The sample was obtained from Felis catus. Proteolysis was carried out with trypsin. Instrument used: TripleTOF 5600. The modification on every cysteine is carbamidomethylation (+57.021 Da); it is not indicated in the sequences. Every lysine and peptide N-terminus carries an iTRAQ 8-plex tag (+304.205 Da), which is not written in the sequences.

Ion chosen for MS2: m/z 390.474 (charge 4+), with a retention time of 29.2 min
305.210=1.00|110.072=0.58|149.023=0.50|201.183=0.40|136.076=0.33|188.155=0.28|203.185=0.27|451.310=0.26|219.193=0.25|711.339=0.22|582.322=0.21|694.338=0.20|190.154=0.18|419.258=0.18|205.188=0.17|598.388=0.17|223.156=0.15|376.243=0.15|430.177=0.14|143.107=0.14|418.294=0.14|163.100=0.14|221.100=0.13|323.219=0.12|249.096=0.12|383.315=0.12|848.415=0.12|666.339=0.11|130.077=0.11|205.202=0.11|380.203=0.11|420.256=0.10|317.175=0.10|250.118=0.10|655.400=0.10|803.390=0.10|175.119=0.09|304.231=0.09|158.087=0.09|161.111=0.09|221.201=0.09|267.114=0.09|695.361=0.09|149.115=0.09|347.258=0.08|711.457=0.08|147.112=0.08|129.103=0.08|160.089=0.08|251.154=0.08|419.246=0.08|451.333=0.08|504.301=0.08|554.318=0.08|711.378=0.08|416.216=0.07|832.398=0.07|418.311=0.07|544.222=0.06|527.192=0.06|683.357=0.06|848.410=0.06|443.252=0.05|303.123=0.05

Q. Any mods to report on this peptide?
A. No, nothing to report.

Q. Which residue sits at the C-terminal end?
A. K = lysine.

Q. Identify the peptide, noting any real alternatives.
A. {"NYEHLFK": "very high"}

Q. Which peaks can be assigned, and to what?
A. 110.072 (imm H), 136.076 (imm Y), 305.210 (cleaved tag), 419.258 (b(1)), 451.310 (y(1)), 554.318 (a(2)), 582.322 (b(2)), 598.388 (y(2)), 683.357 (a(3)), 694.338 (b(3)-NH3), 711.457 (y(3)), 848.415 (b(4))

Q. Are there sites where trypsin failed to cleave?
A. No missed cleavages.

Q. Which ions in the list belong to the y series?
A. y1, y2 and y3.

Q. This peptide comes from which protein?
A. Presequence translocase associated motor 16 (PAM16, A0ABI7WI40), residues 88 to 94.

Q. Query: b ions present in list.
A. b1, b2 and b4.